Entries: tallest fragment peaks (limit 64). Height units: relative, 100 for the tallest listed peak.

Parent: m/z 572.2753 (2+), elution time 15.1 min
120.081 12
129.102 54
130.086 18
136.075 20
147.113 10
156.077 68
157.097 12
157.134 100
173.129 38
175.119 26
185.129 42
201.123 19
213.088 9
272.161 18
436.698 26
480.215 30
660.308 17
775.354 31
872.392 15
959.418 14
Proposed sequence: AISPDKDNFH, 0.80; something else, 0.20
Ion assignments: 157.134 is a2, 156.077 is y1, 185.129 is b2, 173.129 is int. IS-CO, 480.215 is y8^2, 436.698 is y7^2, 201.123 is int. IS, 272.161 is b3, 660.308 is y5, 872.392 is y7, 959.418 is y8, 120.081 is imm(F), 213.088 is int. PD

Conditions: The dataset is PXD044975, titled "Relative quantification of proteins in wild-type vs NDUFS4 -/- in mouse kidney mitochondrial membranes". Species: Mus musculus. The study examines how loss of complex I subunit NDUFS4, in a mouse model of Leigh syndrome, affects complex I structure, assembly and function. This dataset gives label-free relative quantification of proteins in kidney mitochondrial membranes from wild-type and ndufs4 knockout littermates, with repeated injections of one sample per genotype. Sample conditions: material: kidney mitochondrial membranes; genotype: Ndufs4 knockout (-/-); health: Leigh syndrome model; time: age 4-5 weeks. Digestion enzyme: trypsin. The measurements used Q Exactive HF as the mass spectrometer and HCD for fragmentation.